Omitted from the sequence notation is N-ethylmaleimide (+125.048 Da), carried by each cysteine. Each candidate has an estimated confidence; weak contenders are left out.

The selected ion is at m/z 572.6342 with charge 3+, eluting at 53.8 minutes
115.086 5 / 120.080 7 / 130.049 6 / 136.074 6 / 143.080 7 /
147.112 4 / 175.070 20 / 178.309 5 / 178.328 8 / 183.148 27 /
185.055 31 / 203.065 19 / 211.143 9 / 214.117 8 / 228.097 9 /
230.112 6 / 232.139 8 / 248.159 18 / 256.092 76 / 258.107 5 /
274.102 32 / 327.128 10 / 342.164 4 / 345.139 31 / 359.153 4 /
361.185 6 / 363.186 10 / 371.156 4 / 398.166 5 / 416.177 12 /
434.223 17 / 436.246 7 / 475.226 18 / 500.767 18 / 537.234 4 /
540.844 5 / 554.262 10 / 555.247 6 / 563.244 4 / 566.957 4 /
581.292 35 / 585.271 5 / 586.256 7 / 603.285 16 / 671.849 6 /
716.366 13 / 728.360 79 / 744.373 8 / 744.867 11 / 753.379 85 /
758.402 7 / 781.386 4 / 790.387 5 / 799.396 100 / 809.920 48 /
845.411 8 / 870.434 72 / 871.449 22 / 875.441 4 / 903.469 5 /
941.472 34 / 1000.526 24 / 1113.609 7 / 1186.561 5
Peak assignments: {"y2": 232.139, "y3": 361.185, "y4": 475.226, "y5": 603.285, "y6": 716.366, "y7": 845.411, "y11 2+": 671.849, "y12 2+": 753.379, "y13 2+": 809.920, "b2": 211.143, "b6": 758.402, "b7 2+": 436.246, "b8": 1000.526, "b8 2+": 500.767, "b9": 1113.609, "y5-H2O": 585.271, "y5-NH3": 586.256, "y8-NH3": 941.472, "y12-H2O 2+": 744.373, "y12-NH3 2+": 744.867, "a2": 183.148, "parent-NH3 3+": 566.957, "imm Y": 136.074}
Top hit: PIYRPMLELQNEGR (confidence 0.99)
Modifications: none
Elemental formula: C75H122N22O22S
Calculated monoisotopic mass: 1714.8825 Da
Bond coverage: 10 of 13
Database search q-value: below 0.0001
Observed mass: 1714.881 Da

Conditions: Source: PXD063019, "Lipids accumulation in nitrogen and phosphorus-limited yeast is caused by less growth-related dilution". Organisms in this study: Yarrowia lipolytica and Rhodotorula toruloides. Recorded for this sample: strain: IFO0880; material: cells; method: label-free data-dependent acquisition, Orbitrap Fusion Lumos. Proteins were proteolysed with trypsin. Fragmentation: HCD.